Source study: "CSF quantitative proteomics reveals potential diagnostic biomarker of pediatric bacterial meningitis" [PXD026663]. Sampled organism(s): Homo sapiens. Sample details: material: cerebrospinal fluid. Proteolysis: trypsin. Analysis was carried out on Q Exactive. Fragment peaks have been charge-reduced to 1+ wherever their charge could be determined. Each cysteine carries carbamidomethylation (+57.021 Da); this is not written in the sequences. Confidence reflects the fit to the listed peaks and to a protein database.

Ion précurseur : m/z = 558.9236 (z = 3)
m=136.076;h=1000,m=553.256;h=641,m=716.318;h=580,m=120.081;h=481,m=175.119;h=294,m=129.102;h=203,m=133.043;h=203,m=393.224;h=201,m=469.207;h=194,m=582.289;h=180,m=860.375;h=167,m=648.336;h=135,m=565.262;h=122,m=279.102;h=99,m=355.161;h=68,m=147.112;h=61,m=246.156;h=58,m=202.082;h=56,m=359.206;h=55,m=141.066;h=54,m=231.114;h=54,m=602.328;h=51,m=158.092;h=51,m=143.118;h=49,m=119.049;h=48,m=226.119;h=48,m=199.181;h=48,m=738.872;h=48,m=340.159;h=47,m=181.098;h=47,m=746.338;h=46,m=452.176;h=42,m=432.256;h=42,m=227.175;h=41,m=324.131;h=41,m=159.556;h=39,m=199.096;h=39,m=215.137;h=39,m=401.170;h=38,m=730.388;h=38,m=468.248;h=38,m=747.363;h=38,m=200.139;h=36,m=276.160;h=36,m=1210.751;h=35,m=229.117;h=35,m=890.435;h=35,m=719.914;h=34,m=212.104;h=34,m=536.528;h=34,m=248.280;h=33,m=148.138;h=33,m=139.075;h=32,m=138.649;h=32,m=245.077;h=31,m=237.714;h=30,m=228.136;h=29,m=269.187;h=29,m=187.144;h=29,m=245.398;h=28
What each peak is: [(175.119, "y1"), (246.156, "y2"), (393.224, "y3"), (553.256, "y4"), (716.318, "y5"), (212.104, "b2"), (340.159, "b3"), (469.207, "b4"), (582.289, "b5"), (860.375, "b7"), (158.092, "y1-NH3"), (452.176, "b4-NH3"), (565.262, "b5-NH3"), (226.119, "int(PQ)"), (355.161, "int(PQE)"), (468.248, "int(PQEL)"), (746.338, "int(PQELYD)"), (120.081, "immonium F"), (133.043, "immonium C(cam)"), (136.076, "immonium Y")]
Peptide: NPQELYDVYCFAR
Estimated confidence: 99%
Modified residues: only the fixed ones
Error: -1.1 ppm
Backbone bonds with an ion: 10 of 12
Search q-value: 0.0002
Organism: Homo sapiens
Measured neutral mass: 1673.749 Da
Residues whose order the peaks leave open: N1-P2, Y6-D7